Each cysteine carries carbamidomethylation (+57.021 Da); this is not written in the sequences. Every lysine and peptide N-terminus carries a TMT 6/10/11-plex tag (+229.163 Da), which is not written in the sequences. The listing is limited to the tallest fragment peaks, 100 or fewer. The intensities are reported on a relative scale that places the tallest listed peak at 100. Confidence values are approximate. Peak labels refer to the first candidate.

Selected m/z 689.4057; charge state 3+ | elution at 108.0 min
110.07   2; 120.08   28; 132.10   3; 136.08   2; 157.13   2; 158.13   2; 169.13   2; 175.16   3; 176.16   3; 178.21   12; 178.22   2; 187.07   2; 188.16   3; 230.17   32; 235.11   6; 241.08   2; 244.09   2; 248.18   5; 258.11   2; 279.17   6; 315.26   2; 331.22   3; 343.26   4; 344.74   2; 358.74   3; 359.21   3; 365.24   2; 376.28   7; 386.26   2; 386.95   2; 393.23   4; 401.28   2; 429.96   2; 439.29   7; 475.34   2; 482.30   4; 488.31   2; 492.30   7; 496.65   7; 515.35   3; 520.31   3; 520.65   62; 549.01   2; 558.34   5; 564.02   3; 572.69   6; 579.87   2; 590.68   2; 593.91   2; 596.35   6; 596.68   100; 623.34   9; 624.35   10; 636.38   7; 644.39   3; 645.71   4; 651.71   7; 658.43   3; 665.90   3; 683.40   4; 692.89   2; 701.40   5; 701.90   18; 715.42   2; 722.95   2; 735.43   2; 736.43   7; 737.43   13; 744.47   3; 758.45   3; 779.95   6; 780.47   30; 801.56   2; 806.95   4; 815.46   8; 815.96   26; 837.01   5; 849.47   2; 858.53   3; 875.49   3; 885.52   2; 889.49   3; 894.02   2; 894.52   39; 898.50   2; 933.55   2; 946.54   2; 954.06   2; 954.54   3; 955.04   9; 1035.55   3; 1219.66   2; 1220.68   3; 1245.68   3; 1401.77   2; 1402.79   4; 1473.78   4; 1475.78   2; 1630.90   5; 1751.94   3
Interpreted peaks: immonium F = 120.08 | y1 = 132.10 | intact tag = 230.17 | y2 = 279.17 | a1 = 331.22 | b2++ = 358.74 | b1 = 359.21 | b4++ = 593.91 | b5++ = 658.43 | precursor-H2O+++ = 683.40 | b6++ = 722.95 | b7++ = 780.47 | a3 = 801.56 | b8++ = 837.01 | b9-H2O++ = 885.52 | b9++ = 894.52
Proposed sequence: EKLKEEDLDFL (confident)
Modifications: only the fixed ones; Calculated mass: 2065.1916 Da; Precursor mass error: +1.8 ppm; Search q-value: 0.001; Protein: Complement factor B (CFB, A0ABI7YSR0); Residues: 757-767

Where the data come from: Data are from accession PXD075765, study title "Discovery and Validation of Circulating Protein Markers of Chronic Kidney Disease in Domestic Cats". Source organism: Felis catus. The digesting enzyme was trypsin. Tandem mass spectra were obtained on Orbitrap Fusion Lumos.